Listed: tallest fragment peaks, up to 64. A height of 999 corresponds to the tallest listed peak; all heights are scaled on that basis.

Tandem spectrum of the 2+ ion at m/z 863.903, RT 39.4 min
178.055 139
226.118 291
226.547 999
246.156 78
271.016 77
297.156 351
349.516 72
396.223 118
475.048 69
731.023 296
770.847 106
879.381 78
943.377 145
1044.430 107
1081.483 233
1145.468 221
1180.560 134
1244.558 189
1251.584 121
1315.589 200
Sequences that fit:
#1 VSPQAVTTYM(ox)EEEAR	99%
PTMs: oxidation on M10
Share of listed intensity explained: 48%
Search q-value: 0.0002
Protein: Carbohydrate ABC transporter substrate-binding protein, CUT1 family (SAMN02745226_00049, A0A1M7RR52)
Protein's organism: Fervidobacterium gondwanense
Order not shown by the fragments: V1-S2, P3-Q4, Y9-E13, A14-R15
Labelled peaks: int. PQA 297.156, y9-CH4SO 1081.483, y9 1145.468, y11 1315.589, y10 1244.558, y7 943.377, y11-CH4SO 1251.584, int. PQAV 396.223, y8 1044.430, y13²⁺ 770.847, y2 246.156, y7-CH4SO 879.381

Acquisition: The sample comes from Fervidobacterium gondwanense DSM 13020. Sample conditions: strain: DSM 13020; genome: CP126501. Enzymatic digestion was performed using trypsin. The measurements were made on Orbitrap Exploris 480.